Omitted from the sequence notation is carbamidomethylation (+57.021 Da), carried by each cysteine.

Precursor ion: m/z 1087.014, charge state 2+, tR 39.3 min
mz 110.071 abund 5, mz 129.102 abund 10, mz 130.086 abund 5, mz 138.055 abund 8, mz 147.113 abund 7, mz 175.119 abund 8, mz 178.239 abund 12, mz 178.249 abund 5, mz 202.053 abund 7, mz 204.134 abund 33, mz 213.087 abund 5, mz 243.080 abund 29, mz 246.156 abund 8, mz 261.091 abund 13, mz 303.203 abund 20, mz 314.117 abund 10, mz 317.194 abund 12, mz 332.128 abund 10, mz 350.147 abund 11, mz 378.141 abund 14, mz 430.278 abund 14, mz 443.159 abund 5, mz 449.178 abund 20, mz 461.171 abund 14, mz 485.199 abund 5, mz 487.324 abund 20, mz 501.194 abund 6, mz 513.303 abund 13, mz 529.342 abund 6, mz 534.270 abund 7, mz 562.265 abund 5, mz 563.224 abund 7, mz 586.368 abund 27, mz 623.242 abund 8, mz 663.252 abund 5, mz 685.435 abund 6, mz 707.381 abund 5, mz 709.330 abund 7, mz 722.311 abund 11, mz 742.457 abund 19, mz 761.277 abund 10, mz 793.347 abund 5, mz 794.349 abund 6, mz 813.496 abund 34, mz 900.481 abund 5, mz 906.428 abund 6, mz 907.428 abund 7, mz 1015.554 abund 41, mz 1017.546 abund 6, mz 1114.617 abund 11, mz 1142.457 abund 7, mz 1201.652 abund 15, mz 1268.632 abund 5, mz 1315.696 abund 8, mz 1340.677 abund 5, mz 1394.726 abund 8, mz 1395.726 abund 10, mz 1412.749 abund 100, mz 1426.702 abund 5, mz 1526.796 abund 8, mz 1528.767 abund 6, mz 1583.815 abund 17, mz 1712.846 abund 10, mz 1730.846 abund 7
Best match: [Acetyl]-AM[Oxidation]AEEGNPNSVSDAGVGVLAAR
Certainty: high, 85%
Alternatives: nothing close
Mods: acetylation on the N-terminus and oxidation on M2
Elemental formula: C88H145N27O35S
Explained intensity: 57%
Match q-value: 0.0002
Identified fragments:
mz,ion
1412.749,y15
1015.554,y11
813.496,y9
243.080,b2-H2O
586.368,y6
742.457,y8
1583.815,y17
1201.652,y13
461.171,b4
430.278,y4
261.091,b2
317.194,y3
1114.617,y12
1712.846,y18
761.277,b7
332.128,b3
1395.726,y15-NH3
314.117,b3-H2O
1315.696,y14
246.156,y2
175.119,y1
1526.796,y16
529.342,y5
685.435,y7
443.159,b4-H2O

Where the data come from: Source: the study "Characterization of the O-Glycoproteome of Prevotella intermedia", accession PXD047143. Sample from Prevotella intermedia ATCC 25611 = DSM 20706. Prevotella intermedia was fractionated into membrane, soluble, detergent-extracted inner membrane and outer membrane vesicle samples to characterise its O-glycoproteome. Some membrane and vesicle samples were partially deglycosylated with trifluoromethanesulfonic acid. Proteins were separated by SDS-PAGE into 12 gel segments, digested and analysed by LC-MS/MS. The sample: strain: ATCC 25611. The enzyme used for digestion was trypsin. Spectra from Orbitrap Fusion Lumos, fragmentation method HCD.